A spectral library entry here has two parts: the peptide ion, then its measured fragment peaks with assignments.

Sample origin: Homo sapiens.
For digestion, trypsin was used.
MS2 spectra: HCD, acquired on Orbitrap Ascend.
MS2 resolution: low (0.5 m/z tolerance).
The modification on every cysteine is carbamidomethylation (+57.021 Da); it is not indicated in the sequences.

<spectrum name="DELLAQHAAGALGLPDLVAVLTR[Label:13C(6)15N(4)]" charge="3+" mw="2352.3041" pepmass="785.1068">
<mz_values>1360.64 1279.54 1261.54 1248.61 1247.61 1187.60 1166.47 1163.68 1148.49 1122.63 1077.54 1074.64 1051.46 1047.61 1006.54 994.50 993.62 992.58 980.38 976.56 975.58 962.49 958.34 949.52 896.55 877.55 876.54 867.44 849.37 843.51 831.37 819.48 782.57 781.55 720.39 716.49 707.39 706.44 689.52 668.45 640.32 589.03 569.42 553.49 546.32 526.15 525.29 498.30 497.34 490.55 488.28 475.68 447.16 445.31 399.17 358.10 338.10 326.18 300.14 260.13 245.09 213.08 187.10 185.14</mz_values>
<intensity_values>0.11 0.09 0.07 0.09 0.22 0.07 0.37 0.11 0.08 0.08 0.18 0.18 0.08 0.12 0.10 0.10 0.74 0.11 0.12 0.11 0.66 0.08 0.08 0.11 0.10 0.15 1.00 0.20 0.13 0.11 0.10 0.19 0.08 0.15 0.10 0.07 0.08 0.28 0.07 0.15 0.07 0.08 0.16 0.08 0.20 0.07 0.07 0.15 0.17 0.08 0.09 0.07 0.10 0.17 0.10 0.07 0.07 0.10 0.08 0.07 0.08 0.14 0.07 0.13</intensity_values>
<label>"b14" "" "" "b13+i" "b13" "" "" "y11" "" "" "b11" "" "" "" "b10" "y9+i" "y9" "" "" "" "y9-H2O" "" "" "b9" "y8" "" "" "" "" "b17(2+)" "" "" "y7+i" "y7" "b15-H2O(2+)" "" "" "" "" "y6" "" "" "y5" "" "" "" "b5-NH3" "y4" "y9(2+)" "" "" "" "" "" "y3" "b3" "" "" "" "" "b2" "" "" "y1"</label>
</spectrum>
Reliability: 99%

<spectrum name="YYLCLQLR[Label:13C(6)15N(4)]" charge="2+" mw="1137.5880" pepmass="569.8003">
<mz_values>1111.39 1085.43 1032.40 975.54 938.44 931.45 917.39 900.40 841.55 823.43 812.53 805.39 784.43 731.39 708.42 707.55 699.41 690.33 685.45 669.28 643.32 630.15 597.43 593.70 584.71 554.17 543.23 539.38 532.23 484.35 483.05 469.44 456.26 437.29 426.27 402.24 395.24 371.21 354.26 327.09 315.11 300.04 299.09 298.17 276.13 274.13 270.15 253.04 249.14 247.06 233.13 221.10 219.11 205.07 201.13 191.06 185.05 177.03 173.16 155.09 143.06 137.03 136.02 120.00</mz_values>
<intensity_values>0.05 0.16 0.11 0.20 0.22 0.06 0.05 0.11 0.05 0.09 1.00 0.07 0.07 0.06 0.15 0.05 0.60 0.05 0.06 0.06 0.11 0.06 0.05 0.31 0.07 0.07 0.16 0.19 0.05 0.13 0.07 0.06 0.08 0.05 0.07 0.05 0.05 0.12 0.05 0.16 0.05 0.04 0.54 0.08 0.14 0.07 0.09 0.05 0.06 0.07 0.06 0.12 0.27 0.29 0.06 0.26 0.10 0.67 0.05 0.09 0.05 0.11 0.64 0.94</intensity_values>
<label>"" "" "" "y7" "" "" "" "" "b6" "b6-H2O" "y6" "" "" "" "" "" "y5" "" "a5" "" "" "" "" "" "" "" "" "y4" "" "" "" "" "" "" "y3" "" "" "" "" "b2" "" "" "a2" "y2" "" "" "y4(2+)" "" "" "" "" "" "" "" "" "" "y1" "" "" "" "" "" "" ""</label>
</spectrum>
Reliability: 99%

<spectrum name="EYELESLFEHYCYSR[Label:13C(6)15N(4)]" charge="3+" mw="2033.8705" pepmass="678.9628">
<mz_values>1191.66 1147.75 1146.73 1034.49 1033.57 1032.60 975.50 974.58 973.50 962.66 911.65 895.43 879.54 863.09 862.40 861.53 860.47 843.53 842.56 841.55 807.47 776.88 758.37 750.94 744.44 743.57 741.82 729.38 725.50 724.52 723.55 686.28 676.42 675.32 674.35 673.38 648.39 646.38 645.39 643.32 626.48 608.96 608.01 602.18 582.24 570.29 563.24 562.20 536.37 535.23 517.40 464.46 422.18 421.41 406.33 339.28 293.08 275.06 270.09 213.16 186.13 185.20 169.15 155.09</mz_values>
<intensity_values>0.18 0.13 0.12 0.10 0.16 0.13 0.18 0.12 0.11 0.17 0.40 0.13 0.14 0.26 0.16 0.32 0.26 0.31 0.37 0.38 0.15 0.22 0.12 0.16 0.11 0.11 0.14 0.12 0.20 0.24 0.33 0.18 0.14 0.15 0.13 0.29 0.10 0.28 0.25 0.12 0.11 0.11 1.00 0.12 0.10 0.11 0.17 0.14 0.10 0.12 0.10 0.11 0.11 0.11 0.12 0.12 0.11 0.11 0.19 0.10 0.10 0.34 0.16 0.10</intensity_values>
<label>"" "" "" "" "" "" "" "" "" "" "" "y6" "" "" "" "" "" "" "" "" "y12(2+)" "" "y5" "y11(2+)" "" "" "" "" "" "" "" "y10(2+)" "" "" "" "" "" "" "" "" "" "" "" "" "" "" "" "" "" "b4" "" "" "b3" "" "" "" "b2" "b2-H2O" "" "" "" "y1" "" ""</label>
</spectrum>
Reliability: 99%